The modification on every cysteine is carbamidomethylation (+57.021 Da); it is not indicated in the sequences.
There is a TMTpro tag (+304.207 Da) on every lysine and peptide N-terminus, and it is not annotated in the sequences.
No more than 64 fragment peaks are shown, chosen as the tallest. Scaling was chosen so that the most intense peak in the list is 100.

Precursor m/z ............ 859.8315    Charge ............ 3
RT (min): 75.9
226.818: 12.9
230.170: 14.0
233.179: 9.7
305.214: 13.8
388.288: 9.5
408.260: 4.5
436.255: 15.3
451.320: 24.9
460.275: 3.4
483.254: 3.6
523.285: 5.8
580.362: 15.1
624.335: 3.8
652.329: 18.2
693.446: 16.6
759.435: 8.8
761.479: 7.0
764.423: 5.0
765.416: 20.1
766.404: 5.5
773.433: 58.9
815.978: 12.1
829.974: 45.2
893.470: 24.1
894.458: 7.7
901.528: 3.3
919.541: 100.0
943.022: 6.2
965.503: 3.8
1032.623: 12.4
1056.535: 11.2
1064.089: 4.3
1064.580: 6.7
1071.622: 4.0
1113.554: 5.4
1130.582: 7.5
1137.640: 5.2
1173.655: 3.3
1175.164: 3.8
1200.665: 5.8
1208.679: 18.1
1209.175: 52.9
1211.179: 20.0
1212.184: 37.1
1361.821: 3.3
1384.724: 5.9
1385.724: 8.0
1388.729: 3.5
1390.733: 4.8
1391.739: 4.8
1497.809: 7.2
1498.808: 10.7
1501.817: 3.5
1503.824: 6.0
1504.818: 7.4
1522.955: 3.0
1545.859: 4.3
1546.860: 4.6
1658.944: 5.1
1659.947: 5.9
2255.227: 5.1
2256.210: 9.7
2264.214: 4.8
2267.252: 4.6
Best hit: MSELQYGKIPELEK (prob. 0.99)
Molecular formula: C98[13C]21H196N20[15N]6O33S | Monoisotopic mass: 2576.4705 Da | Error: +0.8 ppm | Share of listed intensity explained: 57% | Neutral mass: 2576.473 Da | Residues whose order the peaks leave open: P10-E11
Peak assignments:
226.818: 12.9 [unknown]
230.170: 14.0 [unknown]
233.179: 9.7 [unknown]
305.214: 13.8 [intact tag]
388.288: 9.5 [unknown]
408.260: 4.5 [a1]
436.255: 15.3 [b1]
451.320: 24.9 [y1]
460.275: 3.4 [y5²⁺]
483.254: 3.6 [unknown]
523.285: 5.8 [b2]
580.362: 15.1 [y2]
624.335: 3.8 [a3]
652.329: 18.2 [b3]
693.446: 16.6 [y3]
759.435: 8.8 [unknown]
761.479: 7.0 [y8²⁺]
764.423: 5.0 [b8-H2O²⁺]
765.416: 20.1 [b4]
766.404: 5.5 [unknown]
773.433: 58.9 [b8²⁺]
815.978: 12.1 [unknown]
829.974: 45.2 [b9²⁺]
893.470: 24.1 [b5]
894.458: 7.7 [unknown]
901.528: 3.3 [y5-H2O]
919.541: 100.0 [y5]
943.022: 6.2 [b11²⁺]
965.503: 3.8 [unknown]
1032.623: 12.4 [y6]
1056.535: 11.2 [b6]
1064.089: 4.3 [b13²⁺]
1064.580: 6.7 [unknown]
1071.622: 4.0 [y13²⁺]
1113.554: 5.4 [b7]
1130.582: 7.5 [unknown]
1137.640: 5.2 [unknown]
1173.655: 3.3 [unknown]
1175.164: 3.8 [unknown]
1200.665: 5.8 [unknown]
1208.679: 18.1 [unknown]
1209.175: 52.9 [unknown]
1211.179: 20.0 [unknown]
1212.184: 37.1 [unknown]
1361.821: 3.3 [unknown]
1384.724: 5.9 [unknown]
1385.724: 8.0 [unknown]
1388.729: 3.5 [unknown]
1390.733: 4.8 [unknown]
1391.739: 4.8 [unknown]
1497.809: 7.2 [unknown]
1498.808: 10.7 [unknown]
1501.817: 3.5 [unknown]
1503.824: 6.0 [unknown]
1504.818: 7.4 [unknown]
1522.955: 3.0 [unknown]
1545.859: 4.3 [b8]
1546.860: 4.6 [b8 iso1]
1658.944: 5.1 [b9]
1659.947: 5.9 [b9 iso1]
2255.227: 5.1 [unknown]
2256.210: 9.7 [unknown]
2264.214: 4.8 [unknown]
2267.252: 4.6 [unknown]

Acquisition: Protein digestion was performed with trypsin. Mass spectrometer used: Orbitrap Fusion Lumos.